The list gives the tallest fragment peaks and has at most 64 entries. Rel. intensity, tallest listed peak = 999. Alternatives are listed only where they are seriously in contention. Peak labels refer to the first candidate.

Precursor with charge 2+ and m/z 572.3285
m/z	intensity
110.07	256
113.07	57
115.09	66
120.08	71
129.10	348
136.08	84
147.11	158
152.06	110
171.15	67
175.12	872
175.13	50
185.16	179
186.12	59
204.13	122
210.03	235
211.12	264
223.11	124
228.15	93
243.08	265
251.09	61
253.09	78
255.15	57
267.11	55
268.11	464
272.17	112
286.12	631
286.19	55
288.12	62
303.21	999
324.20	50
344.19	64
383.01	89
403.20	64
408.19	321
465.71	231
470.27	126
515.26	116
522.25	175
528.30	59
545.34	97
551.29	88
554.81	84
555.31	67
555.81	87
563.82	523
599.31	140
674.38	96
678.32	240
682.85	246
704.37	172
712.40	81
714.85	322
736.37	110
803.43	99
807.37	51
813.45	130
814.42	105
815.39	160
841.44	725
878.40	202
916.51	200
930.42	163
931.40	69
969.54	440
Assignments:
y1: 175.12
b2-NH3: 211.12
b2: 228.15
y2-NH3: 286.19
y2: 303.21
b3-NH3: 324.20
b4: 470.27
y8-NH3 2+: 528.30
y4: 545.34
parent-NH3 2+: 563.82
b5: 599.31
y5: 674.38
b6: 712.40
y6: 803.43
a7: 813.45
b7: 841.44
y7: 916.51
b8: 969.54
Best hit: ARLEELEKR
Confidence: confident
Chemical formula: C48H86N16O16 | Calculated mass: 1142.6408 Da | Intensity explained: 42% | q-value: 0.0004 | Source protein: Ubiquinone biosynthesis accessory factor UbiK (ubiK, A0AAW9CZP7) | Organism: Burkholderia thailandensis | Measured neutral mass: 1142.642 Da

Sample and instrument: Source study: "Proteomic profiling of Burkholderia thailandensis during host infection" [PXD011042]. The study covers Homo sapiens and Burkholderia thailandensis. Sample conditions: extract: total lysate (input); fraction: gel band 10. The peptides result from digestion with trypsin. Instrument used: Q Exactive.